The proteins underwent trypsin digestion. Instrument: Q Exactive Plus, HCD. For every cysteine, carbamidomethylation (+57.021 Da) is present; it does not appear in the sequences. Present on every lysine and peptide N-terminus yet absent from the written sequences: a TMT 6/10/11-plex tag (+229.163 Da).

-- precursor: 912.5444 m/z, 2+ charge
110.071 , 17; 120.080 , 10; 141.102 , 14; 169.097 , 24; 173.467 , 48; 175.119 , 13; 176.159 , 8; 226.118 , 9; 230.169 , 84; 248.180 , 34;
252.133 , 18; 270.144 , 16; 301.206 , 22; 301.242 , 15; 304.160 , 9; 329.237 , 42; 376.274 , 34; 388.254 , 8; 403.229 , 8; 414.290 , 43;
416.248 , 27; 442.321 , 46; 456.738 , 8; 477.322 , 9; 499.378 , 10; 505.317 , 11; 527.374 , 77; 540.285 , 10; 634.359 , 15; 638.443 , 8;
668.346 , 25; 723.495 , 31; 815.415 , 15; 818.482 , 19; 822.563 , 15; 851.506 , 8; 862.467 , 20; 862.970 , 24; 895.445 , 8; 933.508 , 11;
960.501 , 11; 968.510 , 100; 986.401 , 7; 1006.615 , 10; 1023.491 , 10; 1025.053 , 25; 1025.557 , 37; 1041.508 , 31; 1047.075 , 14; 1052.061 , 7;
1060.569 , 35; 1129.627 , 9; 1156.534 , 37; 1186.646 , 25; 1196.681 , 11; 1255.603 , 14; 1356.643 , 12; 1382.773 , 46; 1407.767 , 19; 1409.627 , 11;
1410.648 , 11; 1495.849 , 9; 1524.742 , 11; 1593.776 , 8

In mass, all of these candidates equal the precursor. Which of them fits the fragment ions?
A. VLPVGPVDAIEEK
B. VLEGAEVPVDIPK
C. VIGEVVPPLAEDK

Pick A, VLPVGPVDAIEEK. b and y ions with a match: 13 for A, 5 for B and 5 for C.

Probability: 99%
Peak labels: {"tag ion": 230.169, "a1": 301.242, "b1": 329.237, "y1": 376.274, "b2": 442.321, "y2": 505.317, "y3": 634.359, "b4": 638.443, "y5": 818.482, "y6": 933.508, "b8": 1006.615, "y8": 1129.627, "y9": 1186.646, "y11": 1382.773, "y12": 1495.849}